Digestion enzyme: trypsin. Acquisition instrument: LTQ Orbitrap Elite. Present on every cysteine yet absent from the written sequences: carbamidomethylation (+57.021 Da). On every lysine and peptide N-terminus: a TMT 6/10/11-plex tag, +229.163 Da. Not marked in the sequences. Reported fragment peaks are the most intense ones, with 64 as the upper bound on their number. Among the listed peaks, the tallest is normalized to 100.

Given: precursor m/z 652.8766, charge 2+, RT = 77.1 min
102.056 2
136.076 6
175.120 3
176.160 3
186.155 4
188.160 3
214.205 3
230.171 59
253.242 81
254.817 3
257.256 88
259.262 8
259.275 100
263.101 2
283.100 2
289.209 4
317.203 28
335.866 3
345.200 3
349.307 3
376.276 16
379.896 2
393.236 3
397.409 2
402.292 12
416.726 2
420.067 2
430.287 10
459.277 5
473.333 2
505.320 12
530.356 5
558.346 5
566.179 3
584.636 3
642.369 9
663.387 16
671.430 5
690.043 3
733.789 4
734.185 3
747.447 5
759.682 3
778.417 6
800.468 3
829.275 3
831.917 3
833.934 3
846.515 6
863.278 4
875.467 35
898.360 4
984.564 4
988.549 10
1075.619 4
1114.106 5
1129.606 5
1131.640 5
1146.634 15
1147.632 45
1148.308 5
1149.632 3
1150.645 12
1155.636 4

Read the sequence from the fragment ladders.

For the precursor at m/z 652.8766 in charge state 2+, the neutral mass is 1303.739 Da.

The y ladder begins at 19.018 (water plus a proton) and is read from the C-terminus:
y1 376.276: +357.258 = K(+229.16)
y2 505.320: +129.044 = E
y4 663.387: +158.067 = a gap, perhaps A + S, or G + T
y5 778.417: +115.030 = D
y6 875.467: +97.050 = P
y7 988.549: +113.082 = L/I
Last y -> MH+ (whole peptide): 316.20 = S with the terminal +229.16

b ladder (N-terminus first), start = proton (1.007):
b1 317.203: +316.196 = S with the terminal +229.16
b2 430.287: +113.084 = L/I
b4 642.369: +212.082 = a gap, perhaps D + P

Together the steps give SLPD{158.067}EK, with each open stretch written as its mass. L stands for leucine or isoleucine, which have the same mass.

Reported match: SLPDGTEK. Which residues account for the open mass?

- GT: calculated 158.069, observed 158.067
The peptide's calculated mass is 1303.739 Da.

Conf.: almost certain, 99%
Interpreted peaks: 376.276 -> y_1, 505.320 -> y_2, 663.387 -> y_4, 778.417 -> y_5, 875.467 -> y_6, 988.549 -> y_7, 317.203 -> b_1, 430.287 -> b_2, 642.369 -> b_4, 289.209 -> a_1, 402.292 -> a_2, 102.056 -> imm E, 230.171 -> cleaved tag